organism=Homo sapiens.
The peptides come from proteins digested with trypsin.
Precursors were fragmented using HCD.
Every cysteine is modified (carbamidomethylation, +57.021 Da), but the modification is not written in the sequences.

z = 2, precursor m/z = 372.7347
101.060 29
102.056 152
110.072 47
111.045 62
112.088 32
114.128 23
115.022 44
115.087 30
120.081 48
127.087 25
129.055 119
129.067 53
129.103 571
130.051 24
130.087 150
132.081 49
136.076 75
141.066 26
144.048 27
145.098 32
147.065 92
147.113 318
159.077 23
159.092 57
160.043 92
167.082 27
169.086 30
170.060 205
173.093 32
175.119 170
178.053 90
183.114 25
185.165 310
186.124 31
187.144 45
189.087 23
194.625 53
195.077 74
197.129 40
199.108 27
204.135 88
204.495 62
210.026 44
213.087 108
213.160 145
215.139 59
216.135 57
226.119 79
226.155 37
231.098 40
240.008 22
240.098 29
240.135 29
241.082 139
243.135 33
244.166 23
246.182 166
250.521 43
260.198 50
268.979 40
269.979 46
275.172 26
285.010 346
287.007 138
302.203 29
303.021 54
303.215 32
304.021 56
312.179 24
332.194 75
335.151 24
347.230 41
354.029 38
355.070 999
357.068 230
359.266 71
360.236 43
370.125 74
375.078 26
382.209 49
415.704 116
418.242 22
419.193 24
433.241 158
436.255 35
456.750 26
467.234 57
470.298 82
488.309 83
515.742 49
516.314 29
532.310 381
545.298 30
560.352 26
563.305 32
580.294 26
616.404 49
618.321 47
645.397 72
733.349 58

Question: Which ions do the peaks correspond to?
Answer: 147.11 (y1); 204.14 (y2); 275.17 (y3); 332.19 (y4); 433.24 (y5); 532.31 (y6); 645.40 (y7); 213.16 (b2); 470.30 (b5); 129.10 (y1-H2O); 130.09 (y1-NH3); 186.12 (y2-H2O); 185.17 (a2)

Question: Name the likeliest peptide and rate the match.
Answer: {"VLVTGAGK": "99%"}

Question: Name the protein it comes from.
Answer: L-xylulose reductase (DCXR, Q7Z4W1), residues 10 to 17.

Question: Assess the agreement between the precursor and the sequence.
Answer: The calculated m/z equals 372.7343; accordingly, the error equals +0.9 ppm.